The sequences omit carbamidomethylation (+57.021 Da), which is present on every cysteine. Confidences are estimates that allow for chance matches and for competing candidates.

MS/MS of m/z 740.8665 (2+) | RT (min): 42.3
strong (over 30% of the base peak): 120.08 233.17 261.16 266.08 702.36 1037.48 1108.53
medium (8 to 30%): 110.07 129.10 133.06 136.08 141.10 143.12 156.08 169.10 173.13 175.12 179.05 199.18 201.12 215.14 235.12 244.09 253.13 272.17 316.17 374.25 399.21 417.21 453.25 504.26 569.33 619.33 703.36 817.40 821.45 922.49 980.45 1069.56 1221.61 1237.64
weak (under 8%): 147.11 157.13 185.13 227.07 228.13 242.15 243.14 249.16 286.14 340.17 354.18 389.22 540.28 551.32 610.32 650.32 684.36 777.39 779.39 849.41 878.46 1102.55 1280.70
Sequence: YTANLSPQNLISC 0.65 / something else 0.35
Measured neutral mass: 1479.718 Da
Assignments: [(136.08, "immonium Y"), (179.05, "y1"), (266.08, "y2"), (650.32, "b6"), (1102.55, "b10")]

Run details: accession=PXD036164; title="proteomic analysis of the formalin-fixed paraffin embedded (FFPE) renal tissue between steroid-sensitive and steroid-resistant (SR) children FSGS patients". Organism: Homo sapiens. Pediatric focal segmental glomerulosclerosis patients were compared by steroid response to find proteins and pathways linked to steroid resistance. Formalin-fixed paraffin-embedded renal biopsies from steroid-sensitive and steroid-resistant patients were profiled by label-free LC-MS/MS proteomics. Proteolysis was carried out with trypsin. Run on Q Exactive HF, fragmented with HCD.